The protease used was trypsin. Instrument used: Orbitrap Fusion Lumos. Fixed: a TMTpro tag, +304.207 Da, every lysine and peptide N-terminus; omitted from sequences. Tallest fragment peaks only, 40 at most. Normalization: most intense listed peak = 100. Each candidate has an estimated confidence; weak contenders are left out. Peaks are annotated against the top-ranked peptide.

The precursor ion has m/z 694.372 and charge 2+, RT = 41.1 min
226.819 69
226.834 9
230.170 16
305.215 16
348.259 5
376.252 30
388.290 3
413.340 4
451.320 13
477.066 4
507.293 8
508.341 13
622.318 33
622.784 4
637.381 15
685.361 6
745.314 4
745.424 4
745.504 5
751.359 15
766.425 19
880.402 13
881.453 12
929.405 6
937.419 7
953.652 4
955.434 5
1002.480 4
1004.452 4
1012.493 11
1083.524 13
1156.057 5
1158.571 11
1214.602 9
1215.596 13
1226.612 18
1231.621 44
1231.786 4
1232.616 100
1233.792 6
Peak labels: y1 at 451.32 | y2 at 508.34 | y3 at 637.38 | y4 at 766.43 | y5 at 881.45 | y6 at 1012.49 | b1 at 376.25 | b2 at 507.29 | b3 at 622.32 | b4 at 751.36 | b5 at 880.40 | b6 at 937.42 | a1 at 348.26 | prec-H2O 2+ at 685.36 | tag ion at 305.22
Possible peptides:
#1 AMDEQ(+0.98)GK - near certain, 99%
Calculated mass: 1386.7310 Da
Backbone bonds with an ion: 6 of 6
Precursor neutral mass: 1386.729 Da
Order not shown by the fragments: none